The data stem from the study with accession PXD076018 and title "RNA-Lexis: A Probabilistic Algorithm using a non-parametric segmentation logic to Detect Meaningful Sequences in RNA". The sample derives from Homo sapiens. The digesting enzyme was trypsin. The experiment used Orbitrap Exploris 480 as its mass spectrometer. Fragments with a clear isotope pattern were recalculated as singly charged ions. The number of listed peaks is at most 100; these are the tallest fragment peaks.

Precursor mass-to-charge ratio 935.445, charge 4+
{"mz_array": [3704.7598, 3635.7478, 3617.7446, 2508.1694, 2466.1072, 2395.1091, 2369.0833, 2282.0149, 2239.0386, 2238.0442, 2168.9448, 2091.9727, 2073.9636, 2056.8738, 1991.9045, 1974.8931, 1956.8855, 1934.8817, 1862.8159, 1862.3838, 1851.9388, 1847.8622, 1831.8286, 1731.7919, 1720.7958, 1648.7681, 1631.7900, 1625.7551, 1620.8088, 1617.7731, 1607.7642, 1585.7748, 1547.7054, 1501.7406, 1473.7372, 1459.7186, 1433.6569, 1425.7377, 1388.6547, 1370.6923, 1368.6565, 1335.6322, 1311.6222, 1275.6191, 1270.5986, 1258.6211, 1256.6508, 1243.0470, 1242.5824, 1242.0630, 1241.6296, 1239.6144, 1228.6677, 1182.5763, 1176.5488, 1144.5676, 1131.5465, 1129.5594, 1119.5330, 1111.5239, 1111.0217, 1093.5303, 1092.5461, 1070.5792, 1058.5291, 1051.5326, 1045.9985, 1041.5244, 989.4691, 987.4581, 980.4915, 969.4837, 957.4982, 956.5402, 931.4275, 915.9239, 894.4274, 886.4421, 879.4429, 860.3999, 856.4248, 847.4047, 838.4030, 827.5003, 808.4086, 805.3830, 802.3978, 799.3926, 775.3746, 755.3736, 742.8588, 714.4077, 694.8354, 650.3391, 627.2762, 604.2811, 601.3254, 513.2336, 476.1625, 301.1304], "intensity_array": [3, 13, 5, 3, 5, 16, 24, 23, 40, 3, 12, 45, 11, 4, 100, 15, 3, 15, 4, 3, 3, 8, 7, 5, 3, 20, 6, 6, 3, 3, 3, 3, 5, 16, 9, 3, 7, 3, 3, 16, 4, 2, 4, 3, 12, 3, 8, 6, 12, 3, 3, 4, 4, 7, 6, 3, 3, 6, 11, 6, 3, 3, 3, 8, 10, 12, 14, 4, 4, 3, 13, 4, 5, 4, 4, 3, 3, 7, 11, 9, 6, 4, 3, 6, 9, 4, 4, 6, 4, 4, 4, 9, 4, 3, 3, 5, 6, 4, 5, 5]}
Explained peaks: y4 513.2336; y5 +N 627.2762; y6 +K 755.3736; y7 +T 856.4248; y11 1270.5986; y12 +Y 1433.6569; y13 +N 1547.7054; y14 +T 1648.7681; y15^2 +A 860.3999; y16 +Q 1847.8622; y17 +S 1934.8817; y18 +G 1991.9045; y20 +FV 2238.0442; y20^2 1119.5330; y21 +M 2369.0833; y22^2 +N 1242.0630; b5 601.3254; b6 +I 714.4077; b7 +L 827.5003; b8 +E 956.5402; b9 +N 1070.5792; b10 +W 1256.6508; b11 +N 1370.6923; b12 +M 1501.7406; b18^2 1045.9985; y7-H2O 838.4030; y16-NH3^2 915.9239; y18-NH3 1974.8931; y18-H2O^2 987.4581; y19-NH3 2073.9636; y20-NH3^2 1111.0217; y21-NH3^2 1176.5488; y22-NH3 2466.1072; y28-NH3^2 1625.7551; b10-NH3 1239.6144; b12-NH3^2 742.8588; b13-NH3 1631.7900; b15-NH3^2 894.4274; b20-H2O^2 1144.5676; b22-H2O 2508.1694; a10 1228.6677; NW internal 301.1304; y20-NH3^2 M+1 1111.5239
First choice: LTKEEILENWNMFVGSQATNYGEDLTKNHDEL (high)
Formula: C163H248N42O57S; Calculated mass: 3737.7519 Da; Bond coverage: 20 of 31; Observed mass: 3737.751 Da